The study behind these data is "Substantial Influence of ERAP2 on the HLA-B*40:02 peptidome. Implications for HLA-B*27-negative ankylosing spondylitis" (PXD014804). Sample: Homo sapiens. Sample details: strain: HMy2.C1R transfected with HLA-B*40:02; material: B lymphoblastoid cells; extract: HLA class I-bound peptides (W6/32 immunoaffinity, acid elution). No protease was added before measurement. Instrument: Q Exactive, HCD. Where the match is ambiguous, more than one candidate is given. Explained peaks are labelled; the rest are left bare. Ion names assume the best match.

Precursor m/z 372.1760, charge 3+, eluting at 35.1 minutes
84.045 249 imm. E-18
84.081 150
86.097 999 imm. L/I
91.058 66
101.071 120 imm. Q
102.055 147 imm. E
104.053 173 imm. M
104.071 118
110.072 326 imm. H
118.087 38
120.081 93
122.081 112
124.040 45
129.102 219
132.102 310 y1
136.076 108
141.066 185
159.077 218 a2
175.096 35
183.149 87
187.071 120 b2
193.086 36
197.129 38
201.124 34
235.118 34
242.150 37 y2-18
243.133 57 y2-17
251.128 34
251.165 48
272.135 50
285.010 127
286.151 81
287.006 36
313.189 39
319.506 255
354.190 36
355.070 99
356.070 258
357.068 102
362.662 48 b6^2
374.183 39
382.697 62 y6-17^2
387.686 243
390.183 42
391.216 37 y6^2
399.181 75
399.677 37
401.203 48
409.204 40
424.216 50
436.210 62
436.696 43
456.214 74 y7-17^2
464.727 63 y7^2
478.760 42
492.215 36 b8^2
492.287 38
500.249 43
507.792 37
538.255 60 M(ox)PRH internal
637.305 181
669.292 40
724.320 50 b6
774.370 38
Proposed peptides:
1) GEM(ox)PRHMQL: 95%
Molecular formula: C45H75N15O14S2 | Monoisotopic mass: 1113.5059 Da | Mass error: +0.2 ppm | Explained intensity: 47% | Backbone bonds with an ion: 4 of 8